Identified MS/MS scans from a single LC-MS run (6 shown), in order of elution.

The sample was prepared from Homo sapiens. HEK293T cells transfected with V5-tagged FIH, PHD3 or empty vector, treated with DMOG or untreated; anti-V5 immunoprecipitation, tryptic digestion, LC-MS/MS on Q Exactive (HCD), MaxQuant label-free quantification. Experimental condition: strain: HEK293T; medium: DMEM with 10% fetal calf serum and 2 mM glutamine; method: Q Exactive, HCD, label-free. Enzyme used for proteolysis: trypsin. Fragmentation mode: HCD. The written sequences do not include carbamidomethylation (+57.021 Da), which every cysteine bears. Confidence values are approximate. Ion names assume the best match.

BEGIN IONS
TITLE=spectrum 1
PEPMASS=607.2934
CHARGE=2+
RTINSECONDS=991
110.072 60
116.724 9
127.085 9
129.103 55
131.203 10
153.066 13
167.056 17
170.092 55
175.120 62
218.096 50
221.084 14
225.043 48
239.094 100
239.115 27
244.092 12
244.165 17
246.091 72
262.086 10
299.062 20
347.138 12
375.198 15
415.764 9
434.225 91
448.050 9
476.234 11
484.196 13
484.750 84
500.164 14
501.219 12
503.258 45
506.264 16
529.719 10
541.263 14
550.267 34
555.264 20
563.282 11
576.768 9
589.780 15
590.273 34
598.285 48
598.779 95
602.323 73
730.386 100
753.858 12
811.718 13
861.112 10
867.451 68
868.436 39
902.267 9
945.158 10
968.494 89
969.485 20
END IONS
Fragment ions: 175.120: y1+ +R | 375.198: y3+ +AE | 503.258: y4+ +Q | 602.323: y5+ +V | 730.386: y6+ +Q | 867.451: y7+ +H | 434.225: y7++ | 968.494: y8+ +T | 484.750: y8++ | 550.267: y9++ +M | 246.091: b2+ +NM | 347.138: b3+ +T | 484.196: b4+ +H | 476.234: y8-NH3++ | 541.263: y9-H2O++ | 218.096: a2+ | 598.285: p-H2O++ | 598.779: p-NH3++ | 239.115: internal TH | 110.072: imm H
Best hit: NMTHQVQAER [99%]
Elemental formula: C48H80N18O17S
Source protein: Serine/threonine-protein kinase greatwall (MASTL, Q96GX5)
Neutral mass: 1212.572 Da

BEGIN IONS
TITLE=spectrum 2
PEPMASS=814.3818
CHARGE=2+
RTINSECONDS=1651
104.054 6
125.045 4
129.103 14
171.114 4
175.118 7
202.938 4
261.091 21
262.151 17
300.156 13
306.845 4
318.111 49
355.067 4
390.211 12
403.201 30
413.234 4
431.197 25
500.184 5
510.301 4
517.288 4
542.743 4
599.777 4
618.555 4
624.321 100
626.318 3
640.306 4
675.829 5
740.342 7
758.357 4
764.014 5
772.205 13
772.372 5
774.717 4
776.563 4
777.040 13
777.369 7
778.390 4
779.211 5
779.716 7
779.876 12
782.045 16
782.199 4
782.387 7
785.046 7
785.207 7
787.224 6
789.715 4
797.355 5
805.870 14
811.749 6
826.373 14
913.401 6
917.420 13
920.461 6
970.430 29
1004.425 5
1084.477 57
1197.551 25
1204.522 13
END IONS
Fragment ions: 175.118: y1+ +R | 262.151: y2+ +S | 390.211: y3+ +Q | 624.321: y5+ +PH | 826.373: y7+ +SD | 913.401: y8+ +S | 970.430: y9+ +G | 1084.477: y10+ +N | 542.743: y10++ | 1197.551: y11+ +L | 261.091: b2+ +ME | 318.111: b3+ +G | 431.197: b4+ +L | 1004.425: b10+ | 675.829: y13-NH3++ | 740.342: y14-NH3++ | 640.306: b6-H2O+ | 403.201: a4+ | 805.870: p-NH3++ | 171.114: internal GL | 300.156: internal EGL | 104.054: imm M
Best hit: MEGLLNGSSDPHQSR [99%]
Elemental formula: C65H106N22O25S
Source protein: Zinc finger protein 609 (ZNF609, O15014)
Neutral mass: 1626.749 Da

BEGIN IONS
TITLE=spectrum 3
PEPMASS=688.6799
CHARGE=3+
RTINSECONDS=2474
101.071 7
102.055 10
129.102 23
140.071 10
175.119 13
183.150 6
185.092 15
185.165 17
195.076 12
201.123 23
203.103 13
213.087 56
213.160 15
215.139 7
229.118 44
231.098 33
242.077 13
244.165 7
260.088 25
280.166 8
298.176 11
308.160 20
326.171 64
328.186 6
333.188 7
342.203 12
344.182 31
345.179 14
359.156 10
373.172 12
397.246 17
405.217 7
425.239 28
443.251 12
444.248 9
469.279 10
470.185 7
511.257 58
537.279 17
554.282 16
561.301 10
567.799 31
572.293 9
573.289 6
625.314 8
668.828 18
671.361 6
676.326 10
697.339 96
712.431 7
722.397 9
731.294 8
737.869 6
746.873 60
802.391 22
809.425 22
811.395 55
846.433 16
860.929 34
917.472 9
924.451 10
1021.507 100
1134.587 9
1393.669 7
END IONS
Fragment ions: 175.119: y1+ +R | 333.188: y3+ +AS | 537.279: y5+ +GF | 722.397: y7+ +GK | 809.425: y8+ +S | 405.217: y8++ | 924.451: y9+ +D | 1021.507: y10+ +P | 511.257: y10++ | 1134.587: y11+ +L | 567.799: y11++ | 625.314: y12++ +D | 668.828: y13++ +S | 1393.669: y14+ +G | 697.339: y14++ | 746.873: y15++ +V | 811.395: y16++ +E | 860.929: y17++ +V | 917.472: y18++ +I | 231.098: b2+ +ET | 344.182: b3+ +I | 443.251: b4+ +V | 572.293: b5+ +E | 671.361: b6+ +V | 737.869: y15-H2O++ | 802.391: y16-H2O++ | 213.087: b2-H2O+ | 326.171: b3-H2O+ | 425.239: b4-H2O+ | 554.282: b5-H2O+ | 102.055: a1+ | 203.103: a2+ | 185.165: internal IV-CO | 201.123: internal VE-CO | 213.160: internal IV | 215.139: internal TI | 229.118: internal VE | 242.077: internal GSD-H2O | 260.088: internal GSD | 328.186: internal VEV | 342.203: internal IVE | 359.156: internal VGSD | 373.172: internal EVGS
Best hit: ETIVEVGSDLPDSGKGFASR [99%]
Elemental formula: C88H142N24O33
Source protein: Histone-lysine N-methyltransferase SETD2 (SETD2, Q9BYW2)
Neutral mass: 2063.018 Da

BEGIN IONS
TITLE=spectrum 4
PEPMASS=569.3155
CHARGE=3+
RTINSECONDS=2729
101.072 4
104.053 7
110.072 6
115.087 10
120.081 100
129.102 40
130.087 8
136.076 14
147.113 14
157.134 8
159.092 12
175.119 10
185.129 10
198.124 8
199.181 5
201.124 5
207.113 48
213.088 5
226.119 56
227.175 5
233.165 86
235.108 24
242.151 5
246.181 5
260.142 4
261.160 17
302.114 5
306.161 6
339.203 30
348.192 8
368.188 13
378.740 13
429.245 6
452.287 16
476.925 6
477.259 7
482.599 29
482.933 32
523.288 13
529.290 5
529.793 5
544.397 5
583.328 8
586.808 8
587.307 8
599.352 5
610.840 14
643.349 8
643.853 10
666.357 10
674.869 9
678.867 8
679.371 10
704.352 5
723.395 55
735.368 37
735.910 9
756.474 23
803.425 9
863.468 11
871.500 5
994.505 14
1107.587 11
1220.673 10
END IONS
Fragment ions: 147.113: y1+ +K | 246.181: y2+ +V | 523.288: y4+ +YN | 735.368: y6+ +PD | 368.188: y6++ | 863.468: y7+ +K | 994.505: y8+ +M | 1107.587: y9+ +L | 1220.673: y10+ +L | 610.840: y10++ | 674.869: y11++ +Q | 723.395: y12++ +P | 482.599: y12+++ | 261.160: b2+ +LF | 599.352: b5+ +PQL | 129.102: y1-H2O+ | 130.087: y1-NH3+ | 666.357: y11-NH3++ | 583.328: b10-H2O++ | 233.165: a2+ | 198.124: internal PQ-CO | 199.181: internal LL-CO | 213.088: internal PD | 226.119: internal PQ | 227.175: internal LL | 242.151: internal QL | 260.142: internal MK | 339.203: internal PQL | 452.287: internal PQLL | 101.072: imm Q | 104.053: imm M | 120.081: imm F | 136.076: imm Y | 482.933: y12+++ isotope
Best hit: LFPQLLMKPDYNVK [99%]
Elemental formula: C81H128N18O20S
Source protein: Protein FAM135A (FAM135A, Q9P2D6)
Neutral mass: 1704.925 Da

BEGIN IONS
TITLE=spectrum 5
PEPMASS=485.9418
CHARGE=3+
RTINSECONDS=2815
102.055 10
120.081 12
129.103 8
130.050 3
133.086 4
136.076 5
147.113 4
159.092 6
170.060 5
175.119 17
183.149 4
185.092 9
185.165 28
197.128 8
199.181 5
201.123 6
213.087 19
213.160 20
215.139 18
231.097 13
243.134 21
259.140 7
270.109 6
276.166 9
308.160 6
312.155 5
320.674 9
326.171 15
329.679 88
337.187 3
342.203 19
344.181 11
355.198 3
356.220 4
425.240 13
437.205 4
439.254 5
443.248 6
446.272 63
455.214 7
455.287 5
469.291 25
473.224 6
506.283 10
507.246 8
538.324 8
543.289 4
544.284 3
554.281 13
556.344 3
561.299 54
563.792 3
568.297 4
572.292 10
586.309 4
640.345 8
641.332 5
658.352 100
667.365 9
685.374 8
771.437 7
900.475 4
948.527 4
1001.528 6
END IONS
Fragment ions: 175.119: y1+ +R | 276.166: y2+ +T | 446.272: y4+ +GI | 561.299: y5+ +D | 658.352: y6+ +P | 329.679: y6++ | 771.437: y7+ +L | 900.475: y8+ +E | 1001.528: y9+ +T | 213.160: b2+ +VL | 342.203: b3+ +E | 455.287: b4+ +I | 685.374: b6+ +TE | 259.140: y2-NH3+ | 543.289: y5-H2O+ | 640.345: y6-H2O+ | 320.674: y6-H2O++ | 538.324: b5-H2O+ | 667.365: b6-H2O+ | 185.165: a2+ | 185.092: internal PD-CO | 197.128: internal IT-H2O | 213.087: internal PD | 215.139: internal IT | 231.097: internal TE | 243.134: internal LE | 270.109: internal PDG | 326.171: internal LPD | 344.181: internal EIT | 356.220: internal LEI | 455.214: internal ELPD | 473.224: internal EITE | 102.055: imm E
Best hit: VLEITELPDGITR [99%]
Elemental formula: C64H110N16O22
Source protein: R3H domain-containing protein 1 (R3HDM1, Q15032)
Neutral mass: 1454.804 Da

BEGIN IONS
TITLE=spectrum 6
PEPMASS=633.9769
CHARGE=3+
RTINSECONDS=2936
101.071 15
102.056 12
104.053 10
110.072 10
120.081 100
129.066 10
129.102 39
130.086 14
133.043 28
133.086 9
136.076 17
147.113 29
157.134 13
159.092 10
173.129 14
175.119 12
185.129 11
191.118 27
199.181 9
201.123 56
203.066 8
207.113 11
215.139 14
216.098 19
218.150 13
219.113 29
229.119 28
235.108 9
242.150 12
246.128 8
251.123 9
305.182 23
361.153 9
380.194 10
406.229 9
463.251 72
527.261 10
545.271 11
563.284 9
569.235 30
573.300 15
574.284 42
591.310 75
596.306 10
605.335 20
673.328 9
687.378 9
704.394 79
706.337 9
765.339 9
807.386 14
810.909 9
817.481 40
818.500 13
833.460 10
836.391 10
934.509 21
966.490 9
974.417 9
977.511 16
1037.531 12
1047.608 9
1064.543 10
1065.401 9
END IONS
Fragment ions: 147.113: y1+ +K | 218.150: y2+ +A | 305.182: y3+ +S | 406.229: y4+ +T | 463.251: y5+ +G | 591.310: y6+ +Q | 704.394: y7+ +L | 817.481: y8+ +L | 977.511: y9+ +C | 1064.543: y10+ +S | 129.066: b2+ +AG | 216.098: b3+ +S | 563.284: b6+ +FSI | 765.339: b8+ +SD | 129.102: y1-H2O+ | 130.086: y1-NH3+ | 201.123: y2-NH3+ | 573.300: y6-H2O+ | 574.284: y6-NH3+ | 545.271: b6-H2O+ | 101.071: a2+ | 203.066: internal SD | 207.113: internal SF-CO | 235.108: internal SF | 242.150: internal LQ | 361.153: internal SCL | 120.081: imm F | 133.043: imm C(cam)
Best hit: AGSFSISDASCLLQGTSAK [99%]
Elemental formula: C79H130N22O30S
Source protein: Transcriptional activator GLI3 (GLI3, P10071)
Neutral mass: 1898.909 Da